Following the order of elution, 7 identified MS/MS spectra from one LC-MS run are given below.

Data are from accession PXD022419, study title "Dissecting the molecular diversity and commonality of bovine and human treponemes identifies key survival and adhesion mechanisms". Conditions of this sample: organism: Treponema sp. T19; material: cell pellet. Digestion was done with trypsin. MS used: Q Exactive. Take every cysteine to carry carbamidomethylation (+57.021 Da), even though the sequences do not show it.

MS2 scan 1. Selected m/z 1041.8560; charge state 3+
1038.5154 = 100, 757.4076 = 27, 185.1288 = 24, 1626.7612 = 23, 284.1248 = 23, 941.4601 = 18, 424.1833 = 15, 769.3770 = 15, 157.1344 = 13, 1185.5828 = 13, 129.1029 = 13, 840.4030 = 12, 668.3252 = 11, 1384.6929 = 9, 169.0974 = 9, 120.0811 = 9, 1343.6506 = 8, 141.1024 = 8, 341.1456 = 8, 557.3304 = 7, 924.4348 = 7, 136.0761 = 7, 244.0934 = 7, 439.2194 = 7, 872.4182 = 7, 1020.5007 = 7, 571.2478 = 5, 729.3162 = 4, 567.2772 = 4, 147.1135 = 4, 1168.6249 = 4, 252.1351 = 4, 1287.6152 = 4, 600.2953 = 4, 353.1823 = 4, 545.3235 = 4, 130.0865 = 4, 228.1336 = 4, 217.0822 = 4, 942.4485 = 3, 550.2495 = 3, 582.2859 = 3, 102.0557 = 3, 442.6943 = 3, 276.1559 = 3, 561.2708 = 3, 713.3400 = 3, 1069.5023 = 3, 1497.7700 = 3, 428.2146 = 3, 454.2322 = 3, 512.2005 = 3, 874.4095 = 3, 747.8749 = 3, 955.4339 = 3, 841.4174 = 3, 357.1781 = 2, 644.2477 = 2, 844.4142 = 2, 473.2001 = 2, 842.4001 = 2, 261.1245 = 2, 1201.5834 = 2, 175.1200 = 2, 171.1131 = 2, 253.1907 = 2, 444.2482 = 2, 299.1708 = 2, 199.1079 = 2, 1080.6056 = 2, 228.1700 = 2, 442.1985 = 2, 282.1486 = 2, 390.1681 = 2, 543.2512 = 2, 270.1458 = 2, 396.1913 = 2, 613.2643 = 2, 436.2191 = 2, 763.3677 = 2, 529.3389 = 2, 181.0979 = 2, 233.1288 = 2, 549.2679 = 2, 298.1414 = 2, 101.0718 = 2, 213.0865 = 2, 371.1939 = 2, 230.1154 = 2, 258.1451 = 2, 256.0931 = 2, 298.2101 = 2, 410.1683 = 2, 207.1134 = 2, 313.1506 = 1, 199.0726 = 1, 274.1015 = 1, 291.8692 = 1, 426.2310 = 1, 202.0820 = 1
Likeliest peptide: IAINEGDEVKVSEIPADGTFPTATTQYEK
Match probability: 99%
Stretches of unproven order: I1-A2, N4-D7, K10-V11, S12-E13, P15-D17, G18-T19, P21-T22
Matched peaks: 147.1135 (y1 +K) | 276.1559 (y2 +E) | 439.2194 (y3 +Y) | 567.2772 (y4 +Q) | 668.3252 (y5 +T) | 769.3770 (y6 +T) | 840.4030 (y7 +A) | 1038.5154 (y9 +PT) | 1185.5828 (y10 +F) | 1343.6506 (y12 +GT) | 1626.7612 (y15 +PAD) | 185.1288 (b2 +IA) | 298.2101 (b3 +I) | 713.3400 (b7) | 842.4001 (b8 +E) | 941.4601 (b9 +V) | 1168.6249 (b11 +KV) | 1384.6929 (b13 +SE) | 1497.7700 (b14 +I) | 129.1029 (y1-18) | 130.0865 (y1-17) | 258.1451 (y2-18) | 549.2679 (y4-18) | 550.2495 (y4-17) | 1020.5007 (y9-18) | 924.4348 (b9-17) | 157.1344 (a2) | 141.1024 (internal PA-28) | 169.0974 (internal PA) | 171.1131 (internal PT-28) | 181.0979 (internal PT-18) | 199.0726 (internal SE-18) | 199.1079 (internal PT) | 217.0822 (internal SE) | 228.1336 (internal IN) | 228.1700 (internal VK) | 230.1154 (internal TQ) | 244.0934 (internal NE) | 252.1351 (internal PTA-18) | 256.0931 (internal DGT-18) | 270.1458 (internal PTA) | 274.1015 (internal DGT) | 284.1248 (internal PAD) | 299.1708 (internal AIN) | 341.1456 (internal PADG) | 357.1781 (internal INE) | 371.1939 (internal PTAT) | 428.2146 (internal AINE) | 444.2482 (internal KVSE) | 600.2953 (internal PTATTQ) | 101.0718 (Imm-Q) | 102.0557 (Imm-E) | 120.0811 (Imm-F) | 136.0761 (Imm-Y)

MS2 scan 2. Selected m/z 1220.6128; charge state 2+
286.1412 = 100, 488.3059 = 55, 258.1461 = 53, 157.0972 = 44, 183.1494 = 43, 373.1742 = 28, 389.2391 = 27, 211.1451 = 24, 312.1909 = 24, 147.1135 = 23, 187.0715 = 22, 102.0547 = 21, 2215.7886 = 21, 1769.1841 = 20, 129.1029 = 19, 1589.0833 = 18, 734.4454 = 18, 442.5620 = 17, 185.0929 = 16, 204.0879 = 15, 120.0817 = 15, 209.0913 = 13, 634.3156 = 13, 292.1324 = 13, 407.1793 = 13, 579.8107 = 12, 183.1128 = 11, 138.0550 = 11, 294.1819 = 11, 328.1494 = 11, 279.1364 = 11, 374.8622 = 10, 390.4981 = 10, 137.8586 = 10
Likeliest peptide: VGEVSPITETGANYQCFVVLEK
Match probability: 90%
Stretches of unproven order: V1-G2, V4-C16, F17-V18, L20-E21
Matched peaks: 147.1135 (y1 +K) | 389.2391 (y3 +LE) | 488.3059 (y4 +V) | 734.4454 (y6 +FV) | 157.0972 (b2 +VG) | 286.1412 (b3 +E) | 129.1029 (a2) | 258.1461 (a3) | 183.1494 (internal PI-28) | 185.0929 (internal SP) | 187.0715 (internal GE) | 211.1451 (internal PI) | 294.1819 (internal PIT-18) | 312.1909 (internal PIT) | 373.1742 (internal GEVS) | 102.0547 (Imm-E) | 120.0817 (Imm-F)

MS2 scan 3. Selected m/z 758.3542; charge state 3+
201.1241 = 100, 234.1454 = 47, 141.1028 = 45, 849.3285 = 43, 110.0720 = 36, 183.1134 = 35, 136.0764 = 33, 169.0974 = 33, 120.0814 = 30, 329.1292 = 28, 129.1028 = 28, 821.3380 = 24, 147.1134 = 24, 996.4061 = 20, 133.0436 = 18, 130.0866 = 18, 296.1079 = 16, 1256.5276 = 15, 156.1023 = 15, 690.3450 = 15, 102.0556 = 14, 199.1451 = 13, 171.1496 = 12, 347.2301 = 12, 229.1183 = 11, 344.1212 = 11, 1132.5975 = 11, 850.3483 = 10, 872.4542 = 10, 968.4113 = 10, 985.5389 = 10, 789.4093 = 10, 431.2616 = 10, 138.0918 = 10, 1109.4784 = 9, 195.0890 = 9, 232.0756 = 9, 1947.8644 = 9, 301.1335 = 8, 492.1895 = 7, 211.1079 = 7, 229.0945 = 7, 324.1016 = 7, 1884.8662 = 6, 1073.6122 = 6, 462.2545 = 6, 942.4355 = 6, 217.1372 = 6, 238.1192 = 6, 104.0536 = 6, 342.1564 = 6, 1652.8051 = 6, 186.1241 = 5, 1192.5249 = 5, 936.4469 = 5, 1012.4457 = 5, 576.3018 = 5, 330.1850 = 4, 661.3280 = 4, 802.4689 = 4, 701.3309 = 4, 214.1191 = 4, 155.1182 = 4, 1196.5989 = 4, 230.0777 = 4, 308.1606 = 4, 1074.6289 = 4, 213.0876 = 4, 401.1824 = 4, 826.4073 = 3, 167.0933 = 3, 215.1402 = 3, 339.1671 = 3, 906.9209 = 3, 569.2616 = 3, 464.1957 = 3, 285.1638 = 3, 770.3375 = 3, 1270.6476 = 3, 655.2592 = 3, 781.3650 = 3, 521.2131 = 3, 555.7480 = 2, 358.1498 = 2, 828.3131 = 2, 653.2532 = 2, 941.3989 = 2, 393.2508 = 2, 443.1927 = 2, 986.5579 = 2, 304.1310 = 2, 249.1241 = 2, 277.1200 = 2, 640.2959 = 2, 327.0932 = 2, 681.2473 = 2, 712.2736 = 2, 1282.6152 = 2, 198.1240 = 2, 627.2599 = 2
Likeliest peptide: EVPACYYGHFLM(ox)VNNDISK
Match probability: 99%
Stretches of unproven order: E1-V2, A4-H9, F10-L11
Matched peaks: 147.1134 (y1 +K) | 234.1454 (y2 +S) | 347.2301 (y3 +I) | 462.2545 (y4 +D) | 576.3018 (y5 +N) | 690.3450 (y6 +N) | 789.4093 (y7 +V) | 936.4469 (y8 +M(ox)) | 1196.5989 (y10 +FL) | 1947.8644 (y16) | 229.1183 (b2 +EV) | 129.1028 (y1-18) | 130.0866 (y1-17) | 872.4542 (y8-64) | 985.5389 (y9-64) | 1132.5975 (y10-64) | 1652.8051 (y14-64) | 211.1079 (b2-18) | 308.1606 (b3-18) | 102.0556 (a1) | 201.1241 (a2) | 329.1292 (internal PAC) | 342.1564 (internal GHF) | 344.1212 (internal NND) | 358.1498 (internal YGH) | 443.1927 (internal VNND) | 492.1895 (internal PACY) | 521.2131 (internal YYGH) | 655.2592 (internal PACYY) | 712.2736 (internal PACYYG) | 104.0536 (Imm-M) | 110.0720 (Imm-H) | 120.0814 (Imm-F) | 133.0436 (Imm-C(cam)) | 136.0764 (Imm-Y)

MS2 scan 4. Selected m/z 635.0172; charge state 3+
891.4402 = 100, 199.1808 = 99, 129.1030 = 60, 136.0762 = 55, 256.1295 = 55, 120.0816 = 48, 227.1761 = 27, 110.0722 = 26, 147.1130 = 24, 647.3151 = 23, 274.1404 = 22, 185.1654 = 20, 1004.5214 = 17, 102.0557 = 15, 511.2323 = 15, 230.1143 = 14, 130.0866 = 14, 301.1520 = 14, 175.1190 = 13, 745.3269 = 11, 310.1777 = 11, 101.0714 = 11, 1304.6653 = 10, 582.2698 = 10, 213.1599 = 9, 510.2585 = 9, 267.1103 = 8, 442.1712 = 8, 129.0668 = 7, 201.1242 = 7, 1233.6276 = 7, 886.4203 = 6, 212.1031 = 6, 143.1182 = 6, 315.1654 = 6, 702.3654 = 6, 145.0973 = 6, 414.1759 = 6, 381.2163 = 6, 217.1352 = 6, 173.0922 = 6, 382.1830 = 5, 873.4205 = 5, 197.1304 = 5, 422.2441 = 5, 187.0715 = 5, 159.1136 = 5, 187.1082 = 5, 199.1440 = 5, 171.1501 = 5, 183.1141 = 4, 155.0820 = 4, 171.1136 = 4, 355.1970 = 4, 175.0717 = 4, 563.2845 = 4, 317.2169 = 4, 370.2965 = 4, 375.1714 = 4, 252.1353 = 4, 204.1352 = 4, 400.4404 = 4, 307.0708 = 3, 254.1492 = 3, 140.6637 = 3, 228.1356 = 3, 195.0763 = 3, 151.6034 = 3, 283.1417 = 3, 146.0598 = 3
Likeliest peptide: IISSVVATQIPFHEAYK
Match probability: 99%
Stretches of unproven order: S3-V5, T8-Q9, P11-F12
Matched peaks: 147.1130 (y1 +K) | 310.1777 (y2 +Y) | 381.2163 (y3 +A) | 510.2585 (y4 +E) | 647.3151 (y5 +H) | 891.4402 (y7 +PF) | 1004.5214 (y8 +I) | 1233.6276 (y10 +TQ) | 1304.6653 (y11 +A) | 702.3654 (y12(2+) +V) | 227.1761 (b2 +II) | 129.1030 (y1-18) | 130.0866 (y1-17) | 873.4205 (y7-18) | 199.1808 (a2) | 143.1182 (internal VA-28) | 145.0973 (internal AT-28) | 155.0820 (internal AT-18) | 159.1136 (internal SV-28) | 171.1136 (internal VA) | 171.1501 (internal VV-28) | 173.0922 (internal AT) | 175.0717 (internal SS) | 183.1141 (internal IS-18) | 187.1082 (internal SV) | 199.1440 (internal VV) | 201.1242 (internal IS) | 212.1031 (internal TQ-18) | 230.1143 (internal TQ) | 256.1295 (internal SSV-18) | 267.1103 (internal HE) | 274.1404 (internal SSV) | 283.1417 (internal ATQ-18) | 301.1520 (internal ATQ) | 414.1759 (internal FHE) | 511.2323 (internal PFHE) | 582.2698 (internal PFHEA) | 745.3269 (internal PFHEAY) | 101.0714 (Imm-Q) | 102.0557 (Imm-E) | 110.0722 (Imm-H) | 120.0816 (Imm-F) | 136.0762 (Imm-Y)

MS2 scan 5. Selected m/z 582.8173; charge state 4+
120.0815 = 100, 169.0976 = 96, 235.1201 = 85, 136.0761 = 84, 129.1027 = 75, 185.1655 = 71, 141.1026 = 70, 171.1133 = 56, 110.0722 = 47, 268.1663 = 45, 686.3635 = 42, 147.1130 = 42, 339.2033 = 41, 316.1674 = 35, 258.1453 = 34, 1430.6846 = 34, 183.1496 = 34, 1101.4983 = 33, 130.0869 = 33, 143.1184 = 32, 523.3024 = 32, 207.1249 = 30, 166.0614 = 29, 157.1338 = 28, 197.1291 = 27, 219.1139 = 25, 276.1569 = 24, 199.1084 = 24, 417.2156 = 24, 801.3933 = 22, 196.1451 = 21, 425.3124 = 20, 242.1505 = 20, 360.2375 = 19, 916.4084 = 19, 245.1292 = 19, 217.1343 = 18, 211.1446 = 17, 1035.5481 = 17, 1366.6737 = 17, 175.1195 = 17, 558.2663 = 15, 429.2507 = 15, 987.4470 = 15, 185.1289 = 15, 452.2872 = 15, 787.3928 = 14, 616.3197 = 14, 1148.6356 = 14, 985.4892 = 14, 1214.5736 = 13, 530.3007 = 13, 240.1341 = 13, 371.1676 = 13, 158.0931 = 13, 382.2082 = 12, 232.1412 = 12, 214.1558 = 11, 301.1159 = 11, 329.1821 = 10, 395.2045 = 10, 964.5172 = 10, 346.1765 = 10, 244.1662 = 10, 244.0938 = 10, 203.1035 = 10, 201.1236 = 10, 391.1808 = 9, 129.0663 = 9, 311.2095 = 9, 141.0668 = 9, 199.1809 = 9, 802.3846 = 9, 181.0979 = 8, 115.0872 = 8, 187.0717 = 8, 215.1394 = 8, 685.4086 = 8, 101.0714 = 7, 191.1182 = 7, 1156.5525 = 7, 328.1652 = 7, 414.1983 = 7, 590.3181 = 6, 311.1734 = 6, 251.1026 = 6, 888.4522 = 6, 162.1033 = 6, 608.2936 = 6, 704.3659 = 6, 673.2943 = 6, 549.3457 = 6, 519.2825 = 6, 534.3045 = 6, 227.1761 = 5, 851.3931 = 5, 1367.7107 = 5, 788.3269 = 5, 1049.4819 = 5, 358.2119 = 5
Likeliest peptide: IVPAVAIPHPLGNPTM(ox)NAKDEK
Match probability: 90%
Stretches of unproven order: I1-H9, P10-N13, P14-T15
Matched peaks: 147.1130 (y1 +K) | 276.1569 (y2 +E) | 391.1808 (y3 +D) | 519.2825 (y4 +K) | 590.3181 (y5 +A) | 704.3659 (y6 +N) | 851.3931 (y7 +M(ox)) | 1049.4819 (y9 +PT) | 1430.6846 (y13) | 129.1027 (y1-18) | 130.0869 (y1-17) | 258.1453 (y2-18) | 787.3928 (y7-64) | 185.1655 (a2) | 110.0722 (Imm-H)
Probable second peptide in the scan: TPFAIINADDYYGRK/3 at m/z 581.96, with 199.1084 (b2) | 346.1765 (b3) | 360.2375 (y3) | 417.2156 (b4) | 523.3024 (y4) | 530.3007 (b5) | 686.3635 (y5) | 801.3933 (y6) | 1101.4983 (y9) | 1214.5736 (y10)

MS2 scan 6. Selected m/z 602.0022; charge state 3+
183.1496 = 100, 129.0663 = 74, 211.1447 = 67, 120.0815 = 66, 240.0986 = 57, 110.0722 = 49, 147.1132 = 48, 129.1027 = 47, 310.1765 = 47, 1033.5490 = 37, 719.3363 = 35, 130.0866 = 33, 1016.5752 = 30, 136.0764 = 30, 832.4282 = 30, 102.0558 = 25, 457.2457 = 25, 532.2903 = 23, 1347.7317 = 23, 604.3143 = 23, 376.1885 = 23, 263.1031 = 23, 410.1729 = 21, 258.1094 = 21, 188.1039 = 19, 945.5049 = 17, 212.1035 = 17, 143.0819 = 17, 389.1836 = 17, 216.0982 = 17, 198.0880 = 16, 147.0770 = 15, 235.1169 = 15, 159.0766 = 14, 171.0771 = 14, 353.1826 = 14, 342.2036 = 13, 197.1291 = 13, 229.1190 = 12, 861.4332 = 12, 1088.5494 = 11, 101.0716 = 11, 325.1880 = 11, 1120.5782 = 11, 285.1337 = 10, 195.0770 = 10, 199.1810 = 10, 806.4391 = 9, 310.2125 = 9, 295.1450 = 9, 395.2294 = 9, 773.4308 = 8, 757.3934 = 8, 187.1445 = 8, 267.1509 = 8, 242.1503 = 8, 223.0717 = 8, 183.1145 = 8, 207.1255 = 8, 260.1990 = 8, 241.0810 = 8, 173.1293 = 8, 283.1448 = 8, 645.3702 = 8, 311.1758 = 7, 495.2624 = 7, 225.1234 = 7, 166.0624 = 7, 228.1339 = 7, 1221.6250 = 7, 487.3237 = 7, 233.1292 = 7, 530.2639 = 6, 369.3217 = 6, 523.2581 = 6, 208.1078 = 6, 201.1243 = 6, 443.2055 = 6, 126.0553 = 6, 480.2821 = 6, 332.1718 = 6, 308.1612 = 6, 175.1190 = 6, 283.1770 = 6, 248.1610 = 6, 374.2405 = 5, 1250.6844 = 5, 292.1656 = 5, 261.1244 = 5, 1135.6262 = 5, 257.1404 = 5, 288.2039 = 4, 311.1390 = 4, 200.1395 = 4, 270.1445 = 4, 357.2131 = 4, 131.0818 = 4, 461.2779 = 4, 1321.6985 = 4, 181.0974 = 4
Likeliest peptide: NTIQPPHPIFGDINIK
Match probability: 99%
Stretches of unproven order: N1-T2, I3-Q4, P6-H7, P8-I9, F10-D12
Matched peaks: 147.1132 (y1 +K) | 260.1990 (y2 +I) | 374.2405 (y3 +N) | 487.3237 (y4 +I) | 806.4391 (y7 +FGD) | 1016.5752 (y9 +PI) | 1250.6844 (y11 +PH) | 1347.7317 (y12 +P) | 216.0982 (b2 +NT) | 457.2457 (b4 +IQ) | 129.1027 (y1-18) | 130.0866 (y1-17) | 357.2131 (y3-17) | 1135.6262 (y10-18) | 198.0880 (b2-18) | 311.1758 (b3-18) | 188.1039 (a2) | 332.1718 (internal PPH) | 530.2639 (internal PIFGD) | 101.0716 (Imm-Q) | 110.0722 (Imm-H) | 120.0815 (Imm-F)
Probable second peptide in the scan: TGIPIVTSPYQIHFTK/3 at m/z 601.34, with 159.0766 (b2) | 248.1610 (y2) | 395.2294 (y3) | 532.2903 (y4) | 645.3702 (y5) | 773.4308 (y6) | 1033.5490 (y8) | 1120.5782 (y9) | 1221.6250 (y10)

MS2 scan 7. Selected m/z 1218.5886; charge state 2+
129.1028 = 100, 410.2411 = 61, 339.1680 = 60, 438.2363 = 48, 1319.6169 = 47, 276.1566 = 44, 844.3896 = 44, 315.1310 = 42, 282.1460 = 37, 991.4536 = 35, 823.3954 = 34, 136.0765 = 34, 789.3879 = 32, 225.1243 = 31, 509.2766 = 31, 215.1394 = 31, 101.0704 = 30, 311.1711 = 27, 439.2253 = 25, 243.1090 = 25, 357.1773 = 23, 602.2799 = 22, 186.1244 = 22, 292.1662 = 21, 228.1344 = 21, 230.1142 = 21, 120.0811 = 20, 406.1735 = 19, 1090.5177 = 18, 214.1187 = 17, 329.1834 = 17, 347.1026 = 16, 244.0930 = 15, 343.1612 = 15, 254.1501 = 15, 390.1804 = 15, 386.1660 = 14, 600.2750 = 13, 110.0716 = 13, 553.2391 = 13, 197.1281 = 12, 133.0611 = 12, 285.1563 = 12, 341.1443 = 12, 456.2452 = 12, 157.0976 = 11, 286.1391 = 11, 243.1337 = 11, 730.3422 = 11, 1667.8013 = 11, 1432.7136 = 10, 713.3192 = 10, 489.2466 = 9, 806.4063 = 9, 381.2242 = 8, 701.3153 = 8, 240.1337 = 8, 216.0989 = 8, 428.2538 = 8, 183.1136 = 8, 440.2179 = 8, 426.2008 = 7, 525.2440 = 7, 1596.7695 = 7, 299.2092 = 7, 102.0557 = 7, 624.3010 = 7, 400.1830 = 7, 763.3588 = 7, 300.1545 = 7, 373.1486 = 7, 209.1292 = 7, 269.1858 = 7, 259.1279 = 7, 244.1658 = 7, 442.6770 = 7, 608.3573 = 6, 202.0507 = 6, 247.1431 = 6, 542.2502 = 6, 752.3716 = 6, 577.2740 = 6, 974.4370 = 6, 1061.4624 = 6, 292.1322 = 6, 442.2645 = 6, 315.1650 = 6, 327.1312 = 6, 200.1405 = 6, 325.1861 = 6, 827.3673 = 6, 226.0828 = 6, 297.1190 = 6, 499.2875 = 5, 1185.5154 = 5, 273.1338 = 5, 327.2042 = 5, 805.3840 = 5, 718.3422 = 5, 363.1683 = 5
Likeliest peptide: ELGGVADQAYITQVFNQYYKE
Match probability: 90%
Stretches of unproven order: E1-L2, A6-Y10, T12-Q13, K20-E21
Matched peaks: 276.1566 (y2 +KE) | 439.2253 (y3 +Y) | 602.2799 (y4 +Y) | 730.3422 (y5 +Q) | 844.3896 (y6 +N) | 991.4536 (y7 +F) | 1090.5177 (y8 +V) | 1319.6169 (y10 +TQ) | 1432.7136 (y11 +I) | 243.1337 (b2 +EL) | 300.1545 (b3 +G) | 357.1773 (b4 +G) | 456.2452 (b5 +V) | 259.1279 (y2-17) | 713.3192 (y5-17) | 827.3673 (y6-17) | 974.4370 (y7-17) | 789.3879 (y12-18(2+)) | 225.1243 (b2-18) | 282.1460 (b3-18) | 339.1680 (b4-18) | 438.2363 (b5-18) | 509.2766 (b6-18) | 624.3010 (b7-18) | 752.3716 (b8-18) | 823.3954 (b9-18) | 102.0557 (a1) | 215.1394 (a2) | 329.1834 (a4) | 428.2538 (a5) | 129.1028 (internal GV-28) | 157.0976 (internal GV) | 200.1405 (internal QV-28) | 214.1187 (internal GGV) | 216.0989 (internal DQ-28) | 228.1344 (internal QV) | 230.1142 (internal TQ) | 243.1090 (internal NQ) | 244.0930 (internal DQ) | 247.1431 (internal VF) | 285.1563 (internal GGVA) | 286.1391 (internal VAD) | 292.1322 (internal QY) | 292.1662 (internal YK) | 315.1310 (internal ADQ) | 327.2042 (internal LGGV) | 343.1612 (internal GVAD) | 363.1683 (internal QAY) | 386.1660 (internal ADQA) | 390.1804 (internal FNQ) | 406.1735 (internal NQY) | 442.2645 (internal ITQV) | 489.2466 (internal QVFN) | 553.2391 (internal FNQY) | 101.0704 (Imm-Q) | 120.0811 (Imm-F) | 136.0765 (Imm-Y)